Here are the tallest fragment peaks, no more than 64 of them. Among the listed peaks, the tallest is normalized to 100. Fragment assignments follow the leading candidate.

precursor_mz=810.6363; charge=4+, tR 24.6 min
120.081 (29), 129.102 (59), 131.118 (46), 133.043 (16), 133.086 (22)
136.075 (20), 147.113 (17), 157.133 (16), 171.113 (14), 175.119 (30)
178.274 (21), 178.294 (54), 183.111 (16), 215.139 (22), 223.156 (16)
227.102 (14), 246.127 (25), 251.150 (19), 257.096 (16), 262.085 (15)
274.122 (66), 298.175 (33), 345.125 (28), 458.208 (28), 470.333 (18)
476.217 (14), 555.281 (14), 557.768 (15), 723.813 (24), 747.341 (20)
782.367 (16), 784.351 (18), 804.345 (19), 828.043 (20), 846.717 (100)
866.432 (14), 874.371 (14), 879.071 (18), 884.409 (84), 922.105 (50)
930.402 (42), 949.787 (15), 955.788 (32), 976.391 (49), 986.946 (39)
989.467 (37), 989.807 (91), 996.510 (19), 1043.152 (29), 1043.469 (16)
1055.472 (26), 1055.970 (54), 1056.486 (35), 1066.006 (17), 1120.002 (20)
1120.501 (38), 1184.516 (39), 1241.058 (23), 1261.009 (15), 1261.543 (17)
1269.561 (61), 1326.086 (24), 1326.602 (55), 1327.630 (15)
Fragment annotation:
| m/z | ion |
|---|---|
| 175.119 | y(1) |
| 804.345 | y(7) |
| 976.391 | y(9) |
| 723.813 | y(14)²⁺ |
| 930.402 | y(18)²⁺ |
| 986.946 | y(19)²⁺ |
| 1055.472 | y(20)²⁺ |
| 1120.002 | y(21)²⁺ |
| 1184.516 | y(22)²⁺ |
| 1241.058 | y(23)²⁺ |
| 1269.561 | y(24)²⁺ |
| 846.717 | y(24)³⁺ |
| 884.409 | y(25)³⁺ |
| 922.105 | y(26)³⁺ |
| 955.788 | y(27)³⁺ |
| 989.467 | y(28)³⁺ |
| 782.367 | y(29)⁴⁺ |
| 274.122 | b(2) |
| 476.217 | b(4) |
| 458.208 | b(4)-H2O |
| 246.127 | a(2) |
| 171.113 | IG internal |
| 215.139 | TL internal |
| 223.156 | HL-CO internal |
| 251.150 | HL internal |
| 262.085 | C(cam)T internal |
| 133.043 | immonium C(cam) |
| 989.807 | y(28)³⁺ iso1 |
| 1055.970 | y(20)²⁺ iso1 |
| 1120.501 | y(21)²⁺ iso1 |
Putative peptide: IC(cam)TTLIGLEEHLNALDRAAGDGDC(cam)GSTHSR (prob. 99%)
Molecular formula: C131H215N43O49S2
Error: +2.0 ppm
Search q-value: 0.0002
Measured neutral mass: 3238.516 Da
Residues the ladder does not order: N13-D16, R17-D21, G22-D23, C24-S29

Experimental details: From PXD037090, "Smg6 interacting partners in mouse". Derived from Mus musculus. Sample details: material: chromatoid body from testis; genotype: Smg6 germ-cell conditional knockout (Ngn3-Cre); extract: DDX4 immunoprecipitation (chromatoid body isolation). Digest: trypsin. Note that the data were acquired on LTQ Orbitrap Elite with HCD fragmentation.